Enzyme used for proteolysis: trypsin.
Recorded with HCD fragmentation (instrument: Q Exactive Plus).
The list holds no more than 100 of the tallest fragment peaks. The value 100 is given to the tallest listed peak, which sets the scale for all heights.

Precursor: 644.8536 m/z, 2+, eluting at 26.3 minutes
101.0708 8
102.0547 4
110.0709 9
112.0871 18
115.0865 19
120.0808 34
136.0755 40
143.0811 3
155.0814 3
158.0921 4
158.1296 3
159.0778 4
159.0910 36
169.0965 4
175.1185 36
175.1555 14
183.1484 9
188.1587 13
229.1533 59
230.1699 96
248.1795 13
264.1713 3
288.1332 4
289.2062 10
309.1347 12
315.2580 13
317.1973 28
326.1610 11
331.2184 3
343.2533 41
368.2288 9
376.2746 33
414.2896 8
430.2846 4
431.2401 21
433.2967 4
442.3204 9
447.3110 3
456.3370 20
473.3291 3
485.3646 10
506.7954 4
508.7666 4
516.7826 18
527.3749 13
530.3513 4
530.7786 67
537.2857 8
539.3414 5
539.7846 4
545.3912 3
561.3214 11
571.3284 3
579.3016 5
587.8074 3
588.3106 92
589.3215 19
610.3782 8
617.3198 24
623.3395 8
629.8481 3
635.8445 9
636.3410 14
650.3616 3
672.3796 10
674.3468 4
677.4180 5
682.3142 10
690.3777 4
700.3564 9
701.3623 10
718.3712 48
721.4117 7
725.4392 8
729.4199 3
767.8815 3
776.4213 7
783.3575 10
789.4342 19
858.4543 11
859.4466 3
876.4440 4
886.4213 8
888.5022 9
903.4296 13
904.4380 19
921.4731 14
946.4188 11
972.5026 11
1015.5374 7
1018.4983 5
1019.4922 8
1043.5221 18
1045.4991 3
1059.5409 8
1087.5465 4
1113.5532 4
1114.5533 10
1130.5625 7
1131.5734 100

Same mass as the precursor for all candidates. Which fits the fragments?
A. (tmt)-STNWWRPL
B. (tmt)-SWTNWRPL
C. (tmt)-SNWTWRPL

Answer: C ((tmt)-SNWTWRPL). Matched b and y fragment ions: 8 for A, 8 for B and 12 for C.

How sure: secure, 99%
Peak labels: 112.0871 is Imm-R-NH3; 159.0910 is Imm-W; 229.1533 is y2; 230.1699 is cleaved tag; 289.2062 is a1; 317.1973 is b1; 368.2288 is y3-NH3; 431.2401 is b2; 530.7786 is b6(2+); 571.3284 is y4; 579.3016 is b7(2+); 589.3215 is a3; 617.3198 is b3; 635.8445 is precursor-H2O(2+); 636.3410 is precursor-NH3(2+); 672.3796 is y5; 700.3564 is b4-H2O; 718.3712 is b4; 858.4543 is y6; 876.4440 is a5; 886.4213 is b5-H2O; 904.4380 is b5; 972.5026 is y7; 1043.5221 is b6-NH3